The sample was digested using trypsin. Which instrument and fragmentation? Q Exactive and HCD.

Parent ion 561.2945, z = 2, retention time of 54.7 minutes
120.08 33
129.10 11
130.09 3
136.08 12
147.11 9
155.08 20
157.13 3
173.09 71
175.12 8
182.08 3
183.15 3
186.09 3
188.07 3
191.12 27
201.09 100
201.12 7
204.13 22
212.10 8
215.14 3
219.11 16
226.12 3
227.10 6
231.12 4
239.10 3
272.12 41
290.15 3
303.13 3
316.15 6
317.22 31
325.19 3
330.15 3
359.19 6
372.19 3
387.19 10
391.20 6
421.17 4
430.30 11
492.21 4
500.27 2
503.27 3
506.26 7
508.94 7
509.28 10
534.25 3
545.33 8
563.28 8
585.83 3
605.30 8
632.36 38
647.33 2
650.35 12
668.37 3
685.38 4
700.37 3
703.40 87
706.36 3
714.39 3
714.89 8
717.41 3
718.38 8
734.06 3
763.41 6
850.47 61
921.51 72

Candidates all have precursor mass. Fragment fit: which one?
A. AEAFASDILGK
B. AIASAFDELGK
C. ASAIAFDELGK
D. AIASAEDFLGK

A, AEAFASDILGK. Matched b and y ions per candidate: 11 for A, 3 for B, 3 for C and 3 for D.

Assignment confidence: confident
Ions assigned: 120.08 (immonium F) | 129.10 (y1-18) | 130.09 (y1-17) | 147.11 (y1) | 173.09 (a2) | 191.12 (AF-28 internal) | 201.09 (b2) | 204.13 (y2) | 219.11 (AF internal) | 272.12 (b3) | 290.15 (AFA internal) | 316.15 (SDI internal) | 317.22 (y3) | 387.19 (ASDI internal) | 421.17 (FASD internal) | 430.30 (y4) | 545.33 (y5) | 632.36 (y6) | 685.38 (y7-18) | 703.40 (y7) | 850.47 (y8) | 921.51 (y9)